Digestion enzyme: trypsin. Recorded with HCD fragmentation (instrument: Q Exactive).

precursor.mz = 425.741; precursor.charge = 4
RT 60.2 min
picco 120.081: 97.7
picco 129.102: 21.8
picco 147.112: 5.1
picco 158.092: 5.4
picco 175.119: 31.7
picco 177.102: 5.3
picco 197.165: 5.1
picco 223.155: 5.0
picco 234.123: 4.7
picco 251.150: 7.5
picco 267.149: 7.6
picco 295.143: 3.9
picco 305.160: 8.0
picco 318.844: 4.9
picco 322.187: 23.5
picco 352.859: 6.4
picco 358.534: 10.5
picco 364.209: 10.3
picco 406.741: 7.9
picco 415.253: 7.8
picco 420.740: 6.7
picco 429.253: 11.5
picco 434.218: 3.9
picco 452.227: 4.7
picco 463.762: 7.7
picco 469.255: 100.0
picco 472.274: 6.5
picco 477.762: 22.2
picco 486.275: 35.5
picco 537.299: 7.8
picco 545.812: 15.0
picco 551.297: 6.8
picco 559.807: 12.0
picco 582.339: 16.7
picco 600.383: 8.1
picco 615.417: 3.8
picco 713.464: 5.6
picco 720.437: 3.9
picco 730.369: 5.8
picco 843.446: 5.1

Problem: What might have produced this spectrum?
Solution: KLVEHLHNFIFFR
Confidence: firm
Alternative assignments: nothing close

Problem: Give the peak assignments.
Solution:
y1 +R: 175.119
y2 +F: 322.187
y3 +F: 469.255
y4 +I: 582.339
y6 +NF: 843.446
b6: 720.437
b7(2+) +H: 429.253
b8(2+) +N: 486.275
b9(2+) +F: 559.807
y1-NH3: 158.092
y2-NH3: 305.160
y3-NH3: 452.227
b7-NH3(2+): 420.740
b8-NH3(2+): 477.762
b9-NH3(2+): 551.297
int. HL-CO: 223.155
int. HL: 251.150
int. FF-CO: 267.149
int. FF: 295.143
imm F: 120.081

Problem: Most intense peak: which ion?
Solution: That's y3 at m/z 469.255, in other words the last 3 residues (FFR), charge 1+.